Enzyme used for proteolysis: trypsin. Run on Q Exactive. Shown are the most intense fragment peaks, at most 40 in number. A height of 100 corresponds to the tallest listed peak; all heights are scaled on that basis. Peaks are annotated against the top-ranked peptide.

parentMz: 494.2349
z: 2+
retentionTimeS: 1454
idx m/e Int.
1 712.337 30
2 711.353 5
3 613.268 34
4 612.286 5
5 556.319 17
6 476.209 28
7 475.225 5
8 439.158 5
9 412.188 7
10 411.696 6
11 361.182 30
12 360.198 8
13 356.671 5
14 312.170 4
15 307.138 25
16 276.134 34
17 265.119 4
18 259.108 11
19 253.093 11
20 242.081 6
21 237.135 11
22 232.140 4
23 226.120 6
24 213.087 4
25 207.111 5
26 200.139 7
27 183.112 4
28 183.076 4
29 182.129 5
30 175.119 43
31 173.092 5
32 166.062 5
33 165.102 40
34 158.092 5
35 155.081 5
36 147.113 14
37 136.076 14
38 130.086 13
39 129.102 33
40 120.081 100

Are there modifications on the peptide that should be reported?
Yes, it carries deamidation on N7.

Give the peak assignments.
  175.119 y1 +R
  361.182 y3 +AN[+0.9840]
  476.209 y4 +D
  613.268 y5 +H
  307.138 y5++
  712.337 y6 +V
  356.671 y6++
  276.134 b2 +FQ
  158.092 y1-NH3
  411.696 y7-H2O++
  412.188 y7-NH3++
  259.108 b2-NH3
  237.135 int VH
  253.093 int HD
  439.158 int HDAN[+0.9840]
  120.081 immonium F

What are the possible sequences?
FQVHDAN[+0.9840]R
Conf.: very high